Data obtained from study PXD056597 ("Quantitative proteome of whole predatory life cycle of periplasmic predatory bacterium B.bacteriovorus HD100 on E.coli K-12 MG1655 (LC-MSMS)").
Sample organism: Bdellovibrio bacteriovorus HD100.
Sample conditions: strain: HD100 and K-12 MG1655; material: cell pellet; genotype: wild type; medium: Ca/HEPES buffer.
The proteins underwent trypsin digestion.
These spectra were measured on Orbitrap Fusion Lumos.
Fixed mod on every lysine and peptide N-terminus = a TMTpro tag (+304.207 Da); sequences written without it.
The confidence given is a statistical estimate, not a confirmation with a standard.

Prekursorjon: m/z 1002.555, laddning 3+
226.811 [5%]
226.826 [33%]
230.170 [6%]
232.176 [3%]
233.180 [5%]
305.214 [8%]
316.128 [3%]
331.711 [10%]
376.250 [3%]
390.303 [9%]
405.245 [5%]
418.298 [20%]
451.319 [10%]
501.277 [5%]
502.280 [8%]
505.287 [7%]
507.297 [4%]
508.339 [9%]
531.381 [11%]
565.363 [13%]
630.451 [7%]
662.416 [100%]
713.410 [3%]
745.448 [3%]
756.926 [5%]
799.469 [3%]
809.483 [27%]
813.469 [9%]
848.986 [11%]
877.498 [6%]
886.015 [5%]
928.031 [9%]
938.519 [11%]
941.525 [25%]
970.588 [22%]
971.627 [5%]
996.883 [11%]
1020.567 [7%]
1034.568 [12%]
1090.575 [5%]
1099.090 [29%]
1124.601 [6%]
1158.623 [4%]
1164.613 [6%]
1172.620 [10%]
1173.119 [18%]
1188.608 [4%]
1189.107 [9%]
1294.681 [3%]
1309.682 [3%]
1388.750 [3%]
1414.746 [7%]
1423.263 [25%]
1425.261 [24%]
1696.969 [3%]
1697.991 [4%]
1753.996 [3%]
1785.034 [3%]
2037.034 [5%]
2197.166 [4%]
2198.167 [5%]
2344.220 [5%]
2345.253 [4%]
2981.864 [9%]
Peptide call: ILVGQRPENNSLAGQWEFPGGK
Certainty: 0.99
Lower-ranked matches: none in contention
Modifications: only the fixed ones; Elemental formula: C123[13C]14H215N33[15N]4O38; Theoretical neutral mass: 3004.6380 Da; Protein match: 8-oxo-dGTP diphosphatase (mutT, Q6MPX4); Order taken from the database: G4-R6, P7-N10
What each peak is: 451.319 -> y1+ | 508.339 -> y2+ | 565.363 -> y3+ | 662.416 -> y4+ | 331.711 -> y4++ | 809.483 -> y5+ | 405.245 -> y5++ | 938.519 -> y6+ | 1124.601 -> y7+ | 1309.682 -> y9+ | 1188.608 -> y19++ | 1294.681 -> y21++ | 418.298 -> b1+ | 531.381 -> b2+ | 630.451 -> b3+ | 971.627 -> b6+ | 713.410 -> b10++ | 756.926 -> b11++ | 813.469 -> b12++ | 1696.969 -> b13+ | 848.986 -> b13++ | 1753.996 -> b14+ | 877.498 -> b14++ | 941.525 -> b15++ | 1034.568 -> b16++ | 2197.166 -> b17+ | 1099.090 -> b17++ | 2344.220 -> b18+ | 1172.620 -> b18++ | 1090.575 -> b17-NH3++ | 390.303 -> a1+ | 996.883 -> parent-NH3+++ | 316.128 -> internal WE | 305.214 -> cleaved tag | 1173.119 -> b18++ iso1 | 1189.107 -> y19++ iso1 | 2198.167 -> b17+ iso1